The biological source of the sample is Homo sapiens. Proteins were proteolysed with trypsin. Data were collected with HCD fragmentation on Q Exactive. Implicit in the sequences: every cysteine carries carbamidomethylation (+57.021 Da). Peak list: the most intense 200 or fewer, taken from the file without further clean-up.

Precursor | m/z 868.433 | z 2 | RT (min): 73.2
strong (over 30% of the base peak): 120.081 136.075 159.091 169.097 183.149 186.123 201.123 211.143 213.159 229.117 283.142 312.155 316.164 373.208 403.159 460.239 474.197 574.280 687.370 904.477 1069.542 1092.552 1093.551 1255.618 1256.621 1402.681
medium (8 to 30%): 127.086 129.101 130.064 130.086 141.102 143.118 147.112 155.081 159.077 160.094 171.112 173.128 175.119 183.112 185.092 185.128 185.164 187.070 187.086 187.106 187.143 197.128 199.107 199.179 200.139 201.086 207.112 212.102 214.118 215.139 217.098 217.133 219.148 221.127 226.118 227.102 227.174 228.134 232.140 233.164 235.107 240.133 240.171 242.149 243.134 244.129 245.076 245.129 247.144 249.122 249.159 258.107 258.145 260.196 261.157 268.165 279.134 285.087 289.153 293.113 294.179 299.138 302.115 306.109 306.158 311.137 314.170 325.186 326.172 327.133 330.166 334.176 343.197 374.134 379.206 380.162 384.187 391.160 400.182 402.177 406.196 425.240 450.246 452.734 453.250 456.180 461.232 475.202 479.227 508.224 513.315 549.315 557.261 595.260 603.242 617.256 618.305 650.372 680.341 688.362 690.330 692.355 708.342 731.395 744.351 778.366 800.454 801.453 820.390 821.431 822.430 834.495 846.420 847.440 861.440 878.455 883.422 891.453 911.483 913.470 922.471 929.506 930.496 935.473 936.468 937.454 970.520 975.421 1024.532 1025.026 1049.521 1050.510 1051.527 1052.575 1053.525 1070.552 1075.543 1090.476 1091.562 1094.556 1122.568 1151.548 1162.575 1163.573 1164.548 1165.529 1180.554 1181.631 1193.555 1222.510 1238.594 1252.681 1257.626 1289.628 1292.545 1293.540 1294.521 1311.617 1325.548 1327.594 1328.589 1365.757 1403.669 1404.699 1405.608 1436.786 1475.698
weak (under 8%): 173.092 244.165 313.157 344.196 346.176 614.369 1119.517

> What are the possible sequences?
FSVFYYEILNSPEK (99%)

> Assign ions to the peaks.
mz,ion
120.08,immonium F
1092.55,y9+
316.16,b3-H2O+
1255.62,y10+
136.08,immonium Y
373.21,y3+
687.37,y6+
574.28,y5+
460.24,y4+
1093.55,y9+ 13C
1402.68,y11+
1256.62,y10+ 13C
235.11,b2+
800.45,y7+
929.51,y8+
217.10,b2-H2O+
207.11,a2+
147.11,y1+
334.18,b3+
129.10,y1-H2O+
801.45,y7+ 13C
911.48,y8-H2O+
406.20,internal YEI
603.24,internal FYYE
1094.56,y9+ 13C2
258.15,y2-H2O+
1257.63,y10+ 13C2
1075.54,y9-NH3+
1162.58,b9+
1238.59,y10-NH3+
557.26,y5-NH3+
130.09,y1-NH3+
1163.57,b9+ 13C

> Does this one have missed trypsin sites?
None present.